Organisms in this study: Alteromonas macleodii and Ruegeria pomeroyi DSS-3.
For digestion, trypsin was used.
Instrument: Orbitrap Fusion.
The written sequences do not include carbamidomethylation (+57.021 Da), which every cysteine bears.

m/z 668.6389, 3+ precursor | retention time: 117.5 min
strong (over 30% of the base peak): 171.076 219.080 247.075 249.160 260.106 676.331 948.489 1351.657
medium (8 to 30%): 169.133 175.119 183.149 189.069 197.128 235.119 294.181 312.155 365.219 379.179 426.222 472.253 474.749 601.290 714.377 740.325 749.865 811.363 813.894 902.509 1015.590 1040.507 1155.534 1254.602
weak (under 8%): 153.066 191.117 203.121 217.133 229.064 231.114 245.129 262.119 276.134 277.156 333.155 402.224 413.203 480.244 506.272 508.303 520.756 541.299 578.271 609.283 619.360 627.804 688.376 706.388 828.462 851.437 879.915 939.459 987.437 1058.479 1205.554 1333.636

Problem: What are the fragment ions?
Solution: y_2+ (294.181); y_3+ (365.219); y_4+ (480.244); y_5+ (609.283); y_6+ (740.325); y_7+ (811.363); y_8+ (939.459); y_9+ (1040.507); y_9++ (520.756); y_10+ (1155.534); y_10++ (578.271); y_11+ (1254.602); y_11++ (627.804); y_12+ (1351.657); y_12++ (676.331); y_13++ (749.865); y_15++ (813.894); b_2+ (247.075); y_2-NH3+ (277.156); y_12-H2O+ (1333.636); b_2-H2O+ (229.064); a_2+ (219.080); internal-PV-CO (169.133); internal-MG (189.069); internal-PV (197.128); internal-FP-CO (217.133); internal-FP (245.129); internal-MGA (260.106); internal-GAF (276.134); internal-PVD (312.155); internal-PVDT (413.203); internal-PVDTK (541.299)

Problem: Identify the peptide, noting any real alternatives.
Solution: {"DMMGAFPVDTKAMEDAFK": "90%"}

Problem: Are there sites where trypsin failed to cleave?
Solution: 1 missed: after K11.

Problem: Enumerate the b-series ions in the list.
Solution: b2.

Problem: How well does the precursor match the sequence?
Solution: With a calculated m/z of 668.6352, the error comes to +5.5 ppm.

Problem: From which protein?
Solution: Phasin, PhaP (phaP, Q5LTW7, Ruegeria pomeroyi), residues 13 to 30.